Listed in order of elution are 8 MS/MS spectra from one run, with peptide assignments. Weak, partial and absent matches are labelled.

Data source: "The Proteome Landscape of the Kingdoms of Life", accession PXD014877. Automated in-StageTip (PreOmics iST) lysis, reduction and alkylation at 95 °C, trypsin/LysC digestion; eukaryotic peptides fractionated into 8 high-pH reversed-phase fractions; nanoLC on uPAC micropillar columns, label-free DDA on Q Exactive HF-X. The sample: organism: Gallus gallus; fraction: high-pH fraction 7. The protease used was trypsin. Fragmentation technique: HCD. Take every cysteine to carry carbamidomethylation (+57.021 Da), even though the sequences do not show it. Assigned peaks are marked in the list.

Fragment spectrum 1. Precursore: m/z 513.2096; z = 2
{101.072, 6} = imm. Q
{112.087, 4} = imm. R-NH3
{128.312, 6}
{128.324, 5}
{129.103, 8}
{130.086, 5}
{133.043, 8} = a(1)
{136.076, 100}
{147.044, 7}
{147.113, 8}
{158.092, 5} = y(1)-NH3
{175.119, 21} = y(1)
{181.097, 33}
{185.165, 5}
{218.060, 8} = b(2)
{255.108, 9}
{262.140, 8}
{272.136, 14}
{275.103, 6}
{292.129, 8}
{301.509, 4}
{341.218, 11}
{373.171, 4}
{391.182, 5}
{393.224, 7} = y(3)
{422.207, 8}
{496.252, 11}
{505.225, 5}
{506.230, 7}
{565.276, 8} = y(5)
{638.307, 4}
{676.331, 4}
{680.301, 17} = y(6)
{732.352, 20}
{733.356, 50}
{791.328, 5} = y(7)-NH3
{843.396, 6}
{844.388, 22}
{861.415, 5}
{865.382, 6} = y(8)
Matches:
* CGQN[+0.9840]GDFAR (0.99)
Monoisotopic mass: 1024.4032 Da
Precursor mass error: +1.4 ppm
Measured neutral mass: 1024.405 Da
Residues whose order the peaks leave open: G5-D6, F7-A8

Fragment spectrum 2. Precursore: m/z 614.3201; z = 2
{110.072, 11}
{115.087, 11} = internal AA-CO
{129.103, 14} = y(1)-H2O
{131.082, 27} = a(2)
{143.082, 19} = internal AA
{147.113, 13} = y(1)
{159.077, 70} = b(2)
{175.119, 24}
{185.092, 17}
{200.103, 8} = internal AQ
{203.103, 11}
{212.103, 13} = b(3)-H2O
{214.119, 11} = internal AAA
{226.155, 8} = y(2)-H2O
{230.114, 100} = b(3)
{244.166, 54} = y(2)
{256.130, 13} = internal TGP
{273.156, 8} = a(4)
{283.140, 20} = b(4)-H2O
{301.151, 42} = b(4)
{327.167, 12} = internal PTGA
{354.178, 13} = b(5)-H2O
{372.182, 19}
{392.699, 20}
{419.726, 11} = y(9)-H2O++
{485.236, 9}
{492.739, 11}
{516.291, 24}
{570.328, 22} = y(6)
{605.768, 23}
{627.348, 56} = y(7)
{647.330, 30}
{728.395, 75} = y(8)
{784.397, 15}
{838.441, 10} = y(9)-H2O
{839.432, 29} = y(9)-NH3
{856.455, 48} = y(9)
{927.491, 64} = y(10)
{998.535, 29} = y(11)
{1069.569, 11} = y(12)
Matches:
* SAAAAQTGPTGAPK (0.99)
Monoisotopic mass: 1226.6255 Da
Precursor mass error: +0.1 ppm
From protein: Coilin (COIL, A0A8V1APB5)
Residues: 345-358
Measured neutral mass: 1226.626 Da
Residues whose order the peaks leave open: S1-A2, P9-A12

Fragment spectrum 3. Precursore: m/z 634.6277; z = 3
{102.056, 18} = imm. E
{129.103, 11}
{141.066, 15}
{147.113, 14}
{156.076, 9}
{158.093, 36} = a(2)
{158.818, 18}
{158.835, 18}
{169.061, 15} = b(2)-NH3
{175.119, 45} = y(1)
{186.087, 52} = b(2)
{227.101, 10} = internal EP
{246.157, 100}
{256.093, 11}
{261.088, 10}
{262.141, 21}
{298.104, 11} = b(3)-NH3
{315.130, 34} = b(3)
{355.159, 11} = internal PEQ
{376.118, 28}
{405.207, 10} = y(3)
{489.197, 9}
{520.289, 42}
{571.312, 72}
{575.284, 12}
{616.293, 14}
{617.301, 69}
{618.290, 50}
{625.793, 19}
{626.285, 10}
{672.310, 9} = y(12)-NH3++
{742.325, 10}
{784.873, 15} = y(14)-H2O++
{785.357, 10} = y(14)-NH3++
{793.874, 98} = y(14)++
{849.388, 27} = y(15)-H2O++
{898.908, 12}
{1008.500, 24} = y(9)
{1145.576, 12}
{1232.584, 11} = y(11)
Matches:
* NAEPEQSHSNTSTLTER picked at isotope +1 (0.90)
Monoisotopic mass: 1899.8559 Da
Measured neutral mass: 1900.861 Da (M+1 peak)
Residues whose order the peaks leave open: N1-A2, P4-Q6, S7-H8, S9-L14, T15-E16

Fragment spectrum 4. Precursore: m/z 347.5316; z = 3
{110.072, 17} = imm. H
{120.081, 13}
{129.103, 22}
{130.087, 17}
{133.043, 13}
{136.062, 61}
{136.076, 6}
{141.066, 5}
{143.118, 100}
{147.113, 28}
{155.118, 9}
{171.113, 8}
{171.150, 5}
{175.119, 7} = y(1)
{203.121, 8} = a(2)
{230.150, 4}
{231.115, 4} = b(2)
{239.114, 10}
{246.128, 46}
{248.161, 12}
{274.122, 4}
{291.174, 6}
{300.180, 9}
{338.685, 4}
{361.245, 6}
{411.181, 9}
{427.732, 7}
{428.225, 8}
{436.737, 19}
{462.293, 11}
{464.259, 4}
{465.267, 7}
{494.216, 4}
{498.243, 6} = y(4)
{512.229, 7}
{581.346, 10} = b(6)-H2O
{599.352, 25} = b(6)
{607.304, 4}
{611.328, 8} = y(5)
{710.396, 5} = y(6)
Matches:
* VMVVLGEHR picked at isotope +1 (0.75)
Measured neutral mass: 1039.573 Da (M+1 peak)

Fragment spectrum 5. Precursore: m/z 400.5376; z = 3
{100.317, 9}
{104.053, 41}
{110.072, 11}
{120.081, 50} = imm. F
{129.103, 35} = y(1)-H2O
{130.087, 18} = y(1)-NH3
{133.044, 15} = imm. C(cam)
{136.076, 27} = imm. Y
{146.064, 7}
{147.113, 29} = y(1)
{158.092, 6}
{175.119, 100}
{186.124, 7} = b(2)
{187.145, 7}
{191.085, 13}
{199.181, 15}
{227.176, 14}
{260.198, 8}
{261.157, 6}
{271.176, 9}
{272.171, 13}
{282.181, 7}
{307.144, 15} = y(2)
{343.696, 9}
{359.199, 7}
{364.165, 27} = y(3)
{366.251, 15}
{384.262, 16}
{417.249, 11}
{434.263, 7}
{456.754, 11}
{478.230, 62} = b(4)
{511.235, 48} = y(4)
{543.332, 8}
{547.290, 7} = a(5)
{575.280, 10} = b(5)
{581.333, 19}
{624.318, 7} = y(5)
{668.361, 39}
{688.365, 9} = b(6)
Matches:
* KGEYPLFGCK picked at isotope +1 (0.99)
Monoisotopic mass: 1197.5852 Da
From protein: mRNA (guanine-N(7))-methyltransferase (RNMT, A0A8V0XB54)
Residues: 102-111
Measured neutral mass: 1198.591 Da (M+1 peak)
Residues whose order the peaks leave open: K1-G2, E3-Y4

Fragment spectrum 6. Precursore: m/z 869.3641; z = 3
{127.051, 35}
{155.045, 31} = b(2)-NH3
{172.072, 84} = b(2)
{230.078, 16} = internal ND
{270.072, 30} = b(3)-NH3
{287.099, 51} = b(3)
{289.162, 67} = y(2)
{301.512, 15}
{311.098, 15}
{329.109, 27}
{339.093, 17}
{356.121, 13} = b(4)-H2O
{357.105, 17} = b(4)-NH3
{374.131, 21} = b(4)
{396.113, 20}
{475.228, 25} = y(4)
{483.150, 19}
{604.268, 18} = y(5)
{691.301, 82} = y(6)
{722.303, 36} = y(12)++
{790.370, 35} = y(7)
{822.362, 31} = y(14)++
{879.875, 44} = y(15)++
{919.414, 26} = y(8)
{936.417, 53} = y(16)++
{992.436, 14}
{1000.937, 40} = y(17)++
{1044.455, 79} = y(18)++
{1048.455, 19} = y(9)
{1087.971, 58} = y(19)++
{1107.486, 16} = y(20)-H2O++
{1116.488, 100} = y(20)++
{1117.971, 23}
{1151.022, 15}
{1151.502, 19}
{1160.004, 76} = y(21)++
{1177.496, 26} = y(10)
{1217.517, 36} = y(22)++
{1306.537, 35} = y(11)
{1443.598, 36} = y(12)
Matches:
* GNDSGSSELDSLHEEEEVSEADNR picked at isotope +1 (0.99)
Monoisotopic mass: 2604.0696 Da
From protein: Myosin IXB (MYO9B, A0A8V1AFP8)
Residues: 1985-2008
Measured neutral mass: 2605.070 Da (M+1 peak)
Residues whose order the peaks leave open: G1-N2, S11-L12, A21-D22, N23-R24

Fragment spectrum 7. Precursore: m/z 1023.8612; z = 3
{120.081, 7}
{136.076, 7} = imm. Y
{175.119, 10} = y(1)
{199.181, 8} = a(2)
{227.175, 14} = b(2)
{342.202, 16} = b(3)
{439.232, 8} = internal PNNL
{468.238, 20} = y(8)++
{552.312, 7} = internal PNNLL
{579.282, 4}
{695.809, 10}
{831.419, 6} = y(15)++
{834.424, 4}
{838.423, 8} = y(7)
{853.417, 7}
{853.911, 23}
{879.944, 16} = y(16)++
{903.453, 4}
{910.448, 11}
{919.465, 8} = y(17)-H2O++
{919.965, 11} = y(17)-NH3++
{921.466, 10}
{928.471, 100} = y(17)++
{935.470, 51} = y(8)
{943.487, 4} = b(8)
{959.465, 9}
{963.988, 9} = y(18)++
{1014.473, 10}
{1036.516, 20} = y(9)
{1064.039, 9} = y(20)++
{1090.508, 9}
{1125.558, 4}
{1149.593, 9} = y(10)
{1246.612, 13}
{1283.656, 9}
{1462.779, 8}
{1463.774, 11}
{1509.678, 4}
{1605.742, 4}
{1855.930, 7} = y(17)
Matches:
* LLDYPNNLLSAPPPDATQLTPPSHDLNR (0.90)
Monoisotopic mass: 3068.5567 Da
Precursor mass error: +1.6 ppm
From protein: Ankyrin repeat domain-containing protein 17 (ANKRD17, A0A8V0XJW5)
Residues: 702-729
Measured neutral mass: 3068.562 Da
Residues whose order the peaks leave open: Y4-L8, L9-S10, P14-Q18, P22-N27

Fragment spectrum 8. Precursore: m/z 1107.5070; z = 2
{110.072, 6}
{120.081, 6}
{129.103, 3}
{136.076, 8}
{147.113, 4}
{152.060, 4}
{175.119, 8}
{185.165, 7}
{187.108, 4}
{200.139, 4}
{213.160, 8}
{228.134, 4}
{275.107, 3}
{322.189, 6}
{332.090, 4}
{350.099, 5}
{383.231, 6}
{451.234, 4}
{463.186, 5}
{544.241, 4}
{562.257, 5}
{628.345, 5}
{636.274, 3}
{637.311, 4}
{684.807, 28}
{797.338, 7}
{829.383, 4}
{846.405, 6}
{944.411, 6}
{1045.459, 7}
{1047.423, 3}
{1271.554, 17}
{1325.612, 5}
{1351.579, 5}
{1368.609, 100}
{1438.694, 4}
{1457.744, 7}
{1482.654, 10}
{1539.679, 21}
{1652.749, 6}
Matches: no reliable match
Measured neutral mass: 2212.999 Da